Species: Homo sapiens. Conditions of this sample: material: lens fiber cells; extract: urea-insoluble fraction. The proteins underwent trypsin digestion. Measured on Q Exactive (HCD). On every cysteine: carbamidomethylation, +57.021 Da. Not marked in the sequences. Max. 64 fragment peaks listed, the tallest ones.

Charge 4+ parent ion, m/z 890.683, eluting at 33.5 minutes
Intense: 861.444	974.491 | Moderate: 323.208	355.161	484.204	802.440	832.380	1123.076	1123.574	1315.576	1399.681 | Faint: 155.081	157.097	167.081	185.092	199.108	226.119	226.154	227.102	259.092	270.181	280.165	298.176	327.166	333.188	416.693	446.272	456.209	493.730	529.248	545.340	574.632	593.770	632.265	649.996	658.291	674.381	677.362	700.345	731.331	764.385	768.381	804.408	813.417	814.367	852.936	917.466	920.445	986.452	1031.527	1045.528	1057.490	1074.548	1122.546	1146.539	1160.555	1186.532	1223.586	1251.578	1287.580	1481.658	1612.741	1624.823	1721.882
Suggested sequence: RPCAM[Oxidation]VTPGAEEPSIPEPPKPAADQDGAEVLGTR
Estimated confidence: 0.99
Mods: oxidation on M5
Molecular formula: C150H243N43O53S2
Theoretical neutral mass: 3558.7083 Da
Bond coverage: 21 of 33
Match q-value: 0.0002
Organism: Homo sapiens
Measured neutral mass: 3558.703 Da
Fragment assignments: {"333.188": "y3", "446.272": "y4", "545.340": "y5", "674.381": "y6", "802.440": "y8", "917.466": "y9", "1045.528": "y10", "1160.555": "y11", "1399.681": "y14", "700.345": "y14²⁺", "764.385": "y15²⁺", "1624.823": "y16", "1721.882": "y17", "861.444": "y17²⁺", "574.632": "y17³⁺", "974.491": "y19²⁺", "649.996": "y19³⁺", "1074.548": "y21²⁺", "1123.076": "y22²⁺", "632.265": "b5", "731.331": "b6", "832.380": "b7", "416.693": "b7²⁺", "986.452": "b9", "493.730": "b9²⁺", "1057.490": "b10", "529.248": "b10²⁺", "1186.532": "b11", "593.770": "b11²⁺", "1315.576": "b12", "658.291": "b12²⁺", "1612.741": "b15", "804.408": "y16-NH3²⁺", "852.936": "y17-NH3²⁺", "768.381": "b7-CH4SO", "814.367": "b7-H2O", "456.209": "b8-H2O²⁺", "1251.578": "b12-CH4SO", "1481.658": "b14-H2O", "1287.580": "a12", "155.081": "internal-PG", "157.097": "internal-PS-CO", "167.081": "internal-PS-H2O", "185.092": "internal-PS", "199.108": "internal-TP", "226.119": "internal-PGA", "226.154": "internal-PK", "227.102": "internal-EP", "259.092": "internal-EE", "270.181": "internal-VLG", "280.165": "internal-VTP-H2O", "298.176": "internal-VTP", "323.208": "internal-PPK", "327.166": "internal-TPGA", "355.161": "internal-PGAE", "484.204": "internal-PGAEE", "1123.574": "y22²⁺+i"}